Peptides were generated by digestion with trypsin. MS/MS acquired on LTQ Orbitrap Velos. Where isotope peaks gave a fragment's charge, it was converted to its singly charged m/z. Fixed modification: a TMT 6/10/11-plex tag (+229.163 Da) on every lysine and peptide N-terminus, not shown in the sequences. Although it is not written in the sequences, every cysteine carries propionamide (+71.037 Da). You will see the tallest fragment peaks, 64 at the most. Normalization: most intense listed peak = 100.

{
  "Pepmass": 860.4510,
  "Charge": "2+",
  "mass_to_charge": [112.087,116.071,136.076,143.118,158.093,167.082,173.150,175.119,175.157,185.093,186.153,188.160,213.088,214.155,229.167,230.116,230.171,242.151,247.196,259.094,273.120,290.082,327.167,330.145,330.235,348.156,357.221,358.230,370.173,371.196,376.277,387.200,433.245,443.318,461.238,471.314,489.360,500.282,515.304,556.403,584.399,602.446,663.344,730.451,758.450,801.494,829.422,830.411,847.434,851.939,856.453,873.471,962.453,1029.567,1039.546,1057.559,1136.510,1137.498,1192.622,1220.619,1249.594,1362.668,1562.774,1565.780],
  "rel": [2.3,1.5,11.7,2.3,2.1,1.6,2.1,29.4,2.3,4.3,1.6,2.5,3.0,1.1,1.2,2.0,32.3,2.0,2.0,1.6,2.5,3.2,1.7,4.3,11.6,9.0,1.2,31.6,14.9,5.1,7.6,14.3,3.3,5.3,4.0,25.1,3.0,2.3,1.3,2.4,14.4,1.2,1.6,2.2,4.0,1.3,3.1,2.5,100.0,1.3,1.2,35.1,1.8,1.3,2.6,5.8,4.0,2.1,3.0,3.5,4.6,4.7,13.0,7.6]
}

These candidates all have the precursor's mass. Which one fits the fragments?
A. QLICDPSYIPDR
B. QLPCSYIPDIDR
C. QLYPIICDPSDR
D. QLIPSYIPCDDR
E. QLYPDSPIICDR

A, peptide QLICDPSYIPDR. Matched ions (b and y): 16 for A, 5 for B, 5 for C, 7 for D and 5 for E.

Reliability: very strong
Peak labels: imm(R-NH3) 112.087 | imm(Y) 136.076 | y1-NH3 158.093 | int PS-H2O 167.082 | y1 175.119 | int PS 185.093 | int DP 213.088 | tag ion 230.171 | y2-NH3 273.120 | int CD 290.082 | int PSY-H2O 330.145 | a1 330.235 | int PSY 348.156 | b1 358.230 | y3-NH3 370.173 | y3 387.200 | a2 443.318 | int PSYI 461.238 | b2 471.314 | y4 500.282 | a3 556.403 | b3 584.399 | y5 663.344 | a4 730.451 | b4 758.450 | y7-H2O 829.422 | y7-NH3 830.411 | y7 847.434 | prec-NH3²⁺ 851.939 | b5-NH3 856.453 | b5 873.471 | y8 962.453 | a7 1029.567 | b7-H2O 1039.546 | b7 1057.559 | y9 1136.510 | a8 1192.622 | b8 1220.619 | y10 1249.594 | y11 1362.668